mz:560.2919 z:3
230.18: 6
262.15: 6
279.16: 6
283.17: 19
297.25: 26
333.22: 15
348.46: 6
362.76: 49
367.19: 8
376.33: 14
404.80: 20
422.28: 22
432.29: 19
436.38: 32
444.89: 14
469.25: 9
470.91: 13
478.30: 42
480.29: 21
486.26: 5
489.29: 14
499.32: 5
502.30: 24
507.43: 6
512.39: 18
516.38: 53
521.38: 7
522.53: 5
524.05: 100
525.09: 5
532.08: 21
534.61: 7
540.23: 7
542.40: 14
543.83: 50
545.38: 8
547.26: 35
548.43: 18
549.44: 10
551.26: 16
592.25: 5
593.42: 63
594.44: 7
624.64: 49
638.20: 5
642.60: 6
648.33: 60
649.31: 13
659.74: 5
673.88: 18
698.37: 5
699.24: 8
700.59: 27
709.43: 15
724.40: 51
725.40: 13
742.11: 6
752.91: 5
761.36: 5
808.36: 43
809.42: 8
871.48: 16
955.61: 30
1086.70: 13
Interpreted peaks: 262.15 -> y2, 333.22 -> y3, 432.29 -> y4, 547.26 -> y5, 648.33 -> y6, 808.36 -> y7, 404.80 -> y7++, 478.30 -> y8++, 543.83 -> y9++, 367.19 -> b1, 480.29 -> b2, 593.42 -> b3, 297.25 -> b3++, 724.40 -> b4, 362.76 -> b4++, 871.48 -> b5, 436.38 -> b5++, 516.38 -> b6++, 624.64 -> b8++, 673.88 -> b9++, 709.43 -> b10++, 752.91 -> b11++, 469.25 -> y8-H2O++, 507.43 -> b6-H2O++, 700.59 -> b10-H2O++, 594.44 -> b3 iso1, 649.31 -> y6 iso1, 725.40 -> b4 iso1, 809.42 -> y7 iso1
Sequences that fit:
1. (tmt)-HLIMFC(cam)TDVASR, high, 99%
Intensity explained: 62%
Bond coverage: 11 of 11
Protein match: ATP-dependent RNA helicase DBP7 (DBP7, P36120)
Location: 514-525
Organism: Saccharomyces cerevisiae
Observed mass: 1677.854 Da
Order not fixed by the main ion series: none

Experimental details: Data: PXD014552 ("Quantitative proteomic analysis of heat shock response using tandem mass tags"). The sample originates from Saccharomyces cerevisiae. The sample: run type: fraction series; method: TMT 2-plex, multinotch SPS-MS3, Orbitrap Fusion; fraction: super-fraction 12. Low-resolution MS/MS; allow 0.5 m/z on fragment masses.